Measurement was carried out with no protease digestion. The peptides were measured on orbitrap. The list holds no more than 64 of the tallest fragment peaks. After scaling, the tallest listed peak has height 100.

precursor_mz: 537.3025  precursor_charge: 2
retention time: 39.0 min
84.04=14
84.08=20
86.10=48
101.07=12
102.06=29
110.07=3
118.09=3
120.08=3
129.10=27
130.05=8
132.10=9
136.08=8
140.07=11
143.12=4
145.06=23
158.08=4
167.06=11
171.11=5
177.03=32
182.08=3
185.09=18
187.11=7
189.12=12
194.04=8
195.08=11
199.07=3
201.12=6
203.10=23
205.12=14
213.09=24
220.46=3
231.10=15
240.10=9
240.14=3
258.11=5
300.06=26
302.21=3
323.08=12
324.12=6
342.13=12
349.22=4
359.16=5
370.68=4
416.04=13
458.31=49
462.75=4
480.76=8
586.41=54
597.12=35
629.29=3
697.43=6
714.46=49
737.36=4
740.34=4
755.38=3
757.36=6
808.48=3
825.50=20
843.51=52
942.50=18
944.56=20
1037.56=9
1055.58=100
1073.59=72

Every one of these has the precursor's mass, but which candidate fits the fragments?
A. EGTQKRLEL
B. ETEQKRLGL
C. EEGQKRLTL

Answer: B, ETEQKRLGL.

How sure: 0.99
Fragment annotation: E-H2O immonium (84.04), K-NH3 immonium (84.08), L/I immonium (86.10), Q immonium (101.07), a1 (102.06), y1 (132.10), y2-H2O (171.11), y2 (189.12), a2 (203.10), b2-H2O (213.09), b2 (231.10), int(EQ-H2O) (240.10), int(EQ) (258.11), y3 (302.21), b3-H2O (342.13), y6-NH3++ (349.22), int(TEQ) (359.16), y4 (458.31), b8-H2O++ (462.75), y5 (586.41), y6-NH3 (697.43), y6 (714.46), y7-H2O (825.50), y7 (843.51), b8 (942.50), y8 (944.56), precursor (1073.59)